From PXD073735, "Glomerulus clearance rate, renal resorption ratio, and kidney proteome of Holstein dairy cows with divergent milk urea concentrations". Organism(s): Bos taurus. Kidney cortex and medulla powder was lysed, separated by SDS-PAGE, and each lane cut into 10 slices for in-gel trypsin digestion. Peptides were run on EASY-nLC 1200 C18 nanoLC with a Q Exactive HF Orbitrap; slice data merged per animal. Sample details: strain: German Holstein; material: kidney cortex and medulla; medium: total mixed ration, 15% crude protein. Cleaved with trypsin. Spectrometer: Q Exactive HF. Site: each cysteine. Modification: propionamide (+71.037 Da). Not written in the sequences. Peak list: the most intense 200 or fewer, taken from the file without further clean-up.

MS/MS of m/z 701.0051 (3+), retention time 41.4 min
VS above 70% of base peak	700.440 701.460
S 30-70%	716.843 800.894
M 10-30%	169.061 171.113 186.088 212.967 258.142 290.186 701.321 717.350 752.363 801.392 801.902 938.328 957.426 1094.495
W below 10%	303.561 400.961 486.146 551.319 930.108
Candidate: LGQSDPAPLQHQM[+31.9898]DIYQK
Posterior probability: 35%
Next best: something unlisted (65%)
Observed mass: 2099.993 Da
Interpreted peaks: 171.113 b2, 186.088 int. GQ, 258.142 y2-17, 551.319 y4, 716.843 y11^2+, 717.350 y11^2+ iso1, 752.363 y12^2+, 800.894 y13^2+, 801.392 y13^2+ iso1, 957.426 y7, 1094.495 y8